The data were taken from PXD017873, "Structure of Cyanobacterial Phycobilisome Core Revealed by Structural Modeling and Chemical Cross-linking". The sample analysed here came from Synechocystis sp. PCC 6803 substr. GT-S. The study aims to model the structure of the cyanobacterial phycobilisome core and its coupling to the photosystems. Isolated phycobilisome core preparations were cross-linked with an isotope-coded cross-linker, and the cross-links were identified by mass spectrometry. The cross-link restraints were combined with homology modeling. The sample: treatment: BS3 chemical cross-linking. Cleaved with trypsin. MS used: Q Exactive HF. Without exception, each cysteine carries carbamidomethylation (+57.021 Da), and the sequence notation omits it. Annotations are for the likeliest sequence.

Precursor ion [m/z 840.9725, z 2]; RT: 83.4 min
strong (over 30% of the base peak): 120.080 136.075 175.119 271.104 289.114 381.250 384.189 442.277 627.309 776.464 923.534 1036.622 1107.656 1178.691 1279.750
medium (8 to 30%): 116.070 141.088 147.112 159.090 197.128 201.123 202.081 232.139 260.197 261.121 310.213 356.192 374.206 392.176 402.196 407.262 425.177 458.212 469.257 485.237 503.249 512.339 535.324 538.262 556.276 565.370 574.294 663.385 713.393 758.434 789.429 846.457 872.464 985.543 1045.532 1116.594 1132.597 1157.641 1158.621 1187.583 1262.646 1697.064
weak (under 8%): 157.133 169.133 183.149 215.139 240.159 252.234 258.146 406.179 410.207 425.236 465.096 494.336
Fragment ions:
120.080	F immonium
147.112	y1
197.128	int IT-H2O
201.123	int SI
202.081	b3
215.139	int IT
258.146	int GSI
260.197	y2
261.121	a4
271.104	b4-H2O
289.114	b4
374.206	a5
384.189	b5-H2O
402.196	b5
407.262	y3
485.237	b6-H2O
503.249	b6
535.324	y4
556.276	b7-H2O
574.294	b7
627.309	b8-H2O
663.385	y5
776.464	y6
923.534	y7
1036.622	y8
1107.656	y9
1178.691	y10
1279.750	y11
Candidates, best first:
1. SGGSITAALFLQQFIK [99%]
Theoretical neutral mass: 1679.9247 Da; Mass error: +3.4 ppm; Intensity explained: 60%; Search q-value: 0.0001; From protein: Probable cytosol aminopeptidase (pepA, P73971); Location: 434-449; Protein's organism: Synechocystis sp.